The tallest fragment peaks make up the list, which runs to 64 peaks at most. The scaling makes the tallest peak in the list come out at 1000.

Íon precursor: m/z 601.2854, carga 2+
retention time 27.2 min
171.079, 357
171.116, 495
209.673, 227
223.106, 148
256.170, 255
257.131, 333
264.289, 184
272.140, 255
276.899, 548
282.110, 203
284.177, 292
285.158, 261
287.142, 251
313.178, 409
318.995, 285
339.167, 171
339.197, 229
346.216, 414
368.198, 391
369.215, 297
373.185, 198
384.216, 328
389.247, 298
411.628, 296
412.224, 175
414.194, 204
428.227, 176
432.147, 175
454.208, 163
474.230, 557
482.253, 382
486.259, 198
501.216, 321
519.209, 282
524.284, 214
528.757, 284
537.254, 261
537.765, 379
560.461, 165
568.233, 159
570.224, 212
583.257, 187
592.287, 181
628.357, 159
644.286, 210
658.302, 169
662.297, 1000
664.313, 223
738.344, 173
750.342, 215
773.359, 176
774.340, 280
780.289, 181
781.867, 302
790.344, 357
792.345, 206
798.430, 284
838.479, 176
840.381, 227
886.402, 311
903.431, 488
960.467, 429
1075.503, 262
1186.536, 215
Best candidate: GSPGLQGMP[+15.9949]GER
Probability correct: 70%
Not ruled out: none in contention
Observed mass: 1200.556 Da
Peak identities:
662.297: y6
474.230: y4
903.431: y8
960.467: y9
790.344: y7
886.402: y8-NH3
644.286: y6-H2O
592.287: prec-H2O 2+
412.224: b5

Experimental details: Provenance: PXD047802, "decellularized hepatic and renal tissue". The sample was taken from Mus musculus. Cleaved with trypsin. The measurements were made on impact II.